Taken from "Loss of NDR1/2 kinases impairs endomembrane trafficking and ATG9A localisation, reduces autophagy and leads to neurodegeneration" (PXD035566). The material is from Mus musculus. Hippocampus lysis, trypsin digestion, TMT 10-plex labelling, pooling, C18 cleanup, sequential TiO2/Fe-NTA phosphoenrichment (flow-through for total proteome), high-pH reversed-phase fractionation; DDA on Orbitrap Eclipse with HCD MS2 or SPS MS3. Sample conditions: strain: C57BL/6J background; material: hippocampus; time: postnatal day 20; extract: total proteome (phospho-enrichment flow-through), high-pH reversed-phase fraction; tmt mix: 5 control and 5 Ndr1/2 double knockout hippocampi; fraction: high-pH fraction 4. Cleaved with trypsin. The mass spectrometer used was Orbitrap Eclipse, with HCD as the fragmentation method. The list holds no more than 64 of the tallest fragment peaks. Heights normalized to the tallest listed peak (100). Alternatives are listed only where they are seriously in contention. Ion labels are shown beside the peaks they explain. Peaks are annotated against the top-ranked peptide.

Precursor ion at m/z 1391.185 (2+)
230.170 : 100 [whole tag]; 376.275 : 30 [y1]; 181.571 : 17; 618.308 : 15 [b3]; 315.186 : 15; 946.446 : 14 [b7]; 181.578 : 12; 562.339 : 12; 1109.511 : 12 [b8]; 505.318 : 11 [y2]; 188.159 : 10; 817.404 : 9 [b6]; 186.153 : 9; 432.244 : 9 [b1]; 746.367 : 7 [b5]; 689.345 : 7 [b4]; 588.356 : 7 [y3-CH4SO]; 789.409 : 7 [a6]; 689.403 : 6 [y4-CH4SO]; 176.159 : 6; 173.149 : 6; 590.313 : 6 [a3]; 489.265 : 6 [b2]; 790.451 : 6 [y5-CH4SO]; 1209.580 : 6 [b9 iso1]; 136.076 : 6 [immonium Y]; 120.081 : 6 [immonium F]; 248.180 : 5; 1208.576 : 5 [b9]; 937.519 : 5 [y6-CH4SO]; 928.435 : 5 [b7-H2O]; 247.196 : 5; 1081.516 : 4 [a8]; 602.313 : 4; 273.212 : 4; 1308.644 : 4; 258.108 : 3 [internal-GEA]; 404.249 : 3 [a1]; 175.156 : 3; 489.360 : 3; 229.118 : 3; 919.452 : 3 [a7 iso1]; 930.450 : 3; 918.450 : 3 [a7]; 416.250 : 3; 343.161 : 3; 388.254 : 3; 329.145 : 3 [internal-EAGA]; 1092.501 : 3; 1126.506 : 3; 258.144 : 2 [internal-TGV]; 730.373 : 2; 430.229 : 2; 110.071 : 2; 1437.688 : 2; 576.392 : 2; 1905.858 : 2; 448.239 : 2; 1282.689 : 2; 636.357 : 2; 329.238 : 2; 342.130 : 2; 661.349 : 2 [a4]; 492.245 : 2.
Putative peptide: (+229.16)-W(+15.99)GEAGAEYVVESTGVFTTM(+15.99)EK(+229.16), 75% / something unlisted, 25%
Neutral mass: 2780.355 Da